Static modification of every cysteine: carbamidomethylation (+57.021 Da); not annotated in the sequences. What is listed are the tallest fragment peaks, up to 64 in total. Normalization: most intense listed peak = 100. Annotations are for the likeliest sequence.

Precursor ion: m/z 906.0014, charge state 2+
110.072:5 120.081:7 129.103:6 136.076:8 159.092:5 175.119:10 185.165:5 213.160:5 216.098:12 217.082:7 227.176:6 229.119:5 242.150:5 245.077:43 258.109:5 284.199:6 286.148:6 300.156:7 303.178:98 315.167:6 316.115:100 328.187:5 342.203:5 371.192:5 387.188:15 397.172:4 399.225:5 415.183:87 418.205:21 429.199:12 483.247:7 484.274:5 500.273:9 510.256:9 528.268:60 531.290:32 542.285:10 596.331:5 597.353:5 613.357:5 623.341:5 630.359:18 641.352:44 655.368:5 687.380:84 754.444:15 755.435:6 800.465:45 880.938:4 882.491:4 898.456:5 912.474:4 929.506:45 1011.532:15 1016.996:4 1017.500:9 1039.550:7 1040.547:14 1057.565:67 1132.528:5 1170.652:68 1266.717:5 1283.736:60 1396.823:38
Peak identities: 175.119 y1, 303.178 y2, 418.205 y3, 531.290 y4, 630.359 y5, 687.380 y6, 800.465 y7, 929.506 y8, 1057.565 y9, 1170.652 y10, 1283.736 y11, 1396.823 y12, 245.077 b2, 316.115 b3, 415.183 b4, 528.268 b5, 641.352 b6, 882.491 b8, 1011.532 b9, 286.148 y2-NH3, 912.474 y8-NH3, 1039.550 y9-H2O, 1040.547 y9-NH3, 1266.717 y11-NH3, 397.172 b4-H2O, 510.256 b5-H2O, 623.341 b6-H2O, 217.082 a2, 387.188 a4, 500.273 a5, 613.357 a6, 185.165 int VI-CO, 213.160 int VI, 227.176 int IL, 229.119 int LD, 242.150 int LQ, 258.109 int QE, 284.199 int AVI, 300.156 int EAV, 328.187 int VLD, 371.192 int LQE, 399.225 int EIGV
Assignment: DEAVILLQEIGVLDQR
Assignment confidence: almost certain, 99%
Formula: C79H135N21O27; Calculated monoisotopic mass: 1809.9836 Da; Error: +2.5 ppm; Source protein: ATP-dependent RNA helicase DHX30 (DHX30, Q7L2E3); Residues: 849-864; Observed mass: 1809.988 Da; Residues whose order the peaks leave open: D1-E2

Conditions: The sample originates from Homo sapiens. For these spectra the fragmentation method was HCD.